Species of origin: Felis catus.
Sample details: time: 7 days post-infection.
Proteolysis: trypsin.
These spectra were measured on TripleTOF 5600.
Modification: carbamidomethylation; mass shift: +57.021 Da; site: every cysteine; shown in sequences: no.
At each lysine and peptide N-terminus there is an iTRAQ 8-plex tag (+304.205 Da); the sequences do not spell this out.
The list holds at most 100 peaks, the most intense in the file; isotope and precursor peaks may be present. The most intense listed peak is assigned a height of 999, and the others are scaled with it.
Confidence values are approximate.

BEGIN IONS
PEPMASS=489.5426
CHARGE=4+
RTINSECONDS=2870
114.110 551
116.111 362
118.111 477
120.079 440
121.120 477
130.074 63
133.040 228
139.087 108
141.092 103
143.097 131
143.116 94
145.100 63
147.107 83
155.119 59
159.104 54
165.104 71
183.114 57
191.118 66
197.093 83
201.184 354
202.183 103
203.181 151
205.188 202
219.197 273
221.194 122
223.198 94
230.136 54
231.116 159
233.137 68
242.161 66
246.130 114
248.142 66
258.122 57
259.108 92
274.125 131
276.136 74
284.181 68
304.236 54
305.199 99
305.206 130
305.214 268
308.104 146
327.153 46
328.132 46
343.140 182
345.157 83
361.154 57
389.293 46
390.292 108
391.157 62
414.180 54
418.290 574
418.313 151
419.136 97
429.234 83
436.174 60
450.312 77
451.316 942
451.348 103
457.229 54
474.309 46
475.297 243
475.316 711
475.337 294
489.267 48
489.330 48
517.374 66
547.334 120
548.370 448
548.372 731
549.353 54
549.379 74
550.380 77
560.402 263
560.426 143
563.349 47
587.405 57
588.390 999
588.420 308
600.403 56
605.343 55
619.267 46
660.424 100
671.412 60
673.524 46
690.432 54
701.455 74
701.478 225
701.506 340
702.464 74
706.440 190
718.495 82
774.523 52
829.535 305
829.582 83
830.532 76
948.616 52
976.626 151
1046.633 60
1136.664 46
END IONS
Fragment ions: 114.11 tag reporter | 116.11 tag reporter | 118.11 tag reporter | 121.12 tag reporter | 343.14 int CLS-H2O | 361.15 int CLS | 418.29 b1 | 451.32 y1 | 475.32 b2 | 548.37 y2 | 549.38 y2 isotope | 560.40 a3 | 588.39 b3 | 701.48 b4 | 706.44 y4 | 829.54 b5 | 830.53 b5 isotope | 948.62 a6 | 976.63 b6 | 1136.66 b7
Shortlist:
  IGLIQFCLSAPK (99%)
Elemental formula: C76[13C]14H151N21[15N]2O22S | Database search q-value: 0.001 | Order taken from the database: S9-A10